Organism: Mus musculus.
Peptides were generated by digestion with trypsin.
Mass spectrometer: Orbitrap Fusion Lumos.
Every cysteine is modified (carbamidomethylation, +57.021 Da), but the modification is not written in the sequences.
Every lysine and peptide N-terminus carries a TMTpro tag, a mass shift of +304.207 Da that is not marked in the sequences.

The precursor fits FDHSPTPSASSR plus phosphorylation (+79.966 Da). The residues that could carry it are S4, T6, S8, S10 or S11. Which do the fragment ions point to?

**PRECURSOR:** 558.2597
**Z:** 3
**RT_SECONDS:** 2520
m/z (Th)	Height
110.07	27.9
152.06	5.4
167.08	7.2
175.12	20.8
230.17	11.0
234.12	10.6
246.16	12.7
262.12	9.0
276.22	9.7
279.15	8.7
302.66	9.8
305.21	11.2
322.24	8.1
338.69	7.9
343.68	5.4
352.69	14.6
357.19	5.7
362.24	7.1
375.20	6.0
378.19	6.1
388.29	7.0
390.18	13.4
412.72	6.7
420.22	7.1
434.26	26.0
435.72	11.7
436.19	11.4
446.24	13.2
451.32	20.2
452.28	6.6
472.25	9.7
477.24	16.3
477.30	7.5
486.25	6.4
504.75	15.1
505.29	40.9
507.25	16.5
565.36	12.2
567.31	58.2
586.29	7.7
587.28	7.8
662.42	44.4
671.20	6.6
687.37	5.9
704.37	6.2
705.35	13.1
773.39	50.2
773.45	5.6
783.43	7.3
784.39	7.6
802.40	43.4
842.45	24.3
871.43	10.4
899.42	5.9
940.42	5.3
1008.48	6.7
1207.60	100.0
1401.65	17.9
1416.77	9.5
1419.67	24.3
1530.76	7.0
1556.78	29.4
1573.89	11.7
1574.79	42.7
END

The site of modification is S4; the peptide is FDHS[Phospho]PTPSASSR. Compatible with b4²⁺ at 436.19, y7 at 705.35 and y8 at 802.40: S4. Not compatible: T6. The fragment evidence, y5 at 507.25, y7 at 705.35 and y8 at 802.40, agrees with S4 but not with S8. Evidence: y5 at 507.25, y7 at 705.35 and y8 at 802.40. Fits S4. Does not fit S10.

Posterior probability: 99%
Ions assigned: 567.31 is b2, 773.39 is b4-H3PO4, 802.40 is y8, 110.07 is Imm-H, 175.12 is y1, 507.25 is y5, 504.75 is y10-H3PO4²⁺, 352.69 is b3²⁺, 705.35 is y7, 435.72 is b5-H3PO4²⁺, 436.19 is b4²⁺, 305.21 is intact tag, 871.43 is y9-H3PO4, 302.66 is y6²⁺, 587.28 is y6-NH3, 586.29 is y6-H2O, 784.39 is y8-H2O, 420.22 is y4, 1008.48 is y10-H3PO4, 452.28 is b1, 486.25 is b6-H3PO4²⁺, 704.37 is b3, 343.68 is b3-H2O²⁺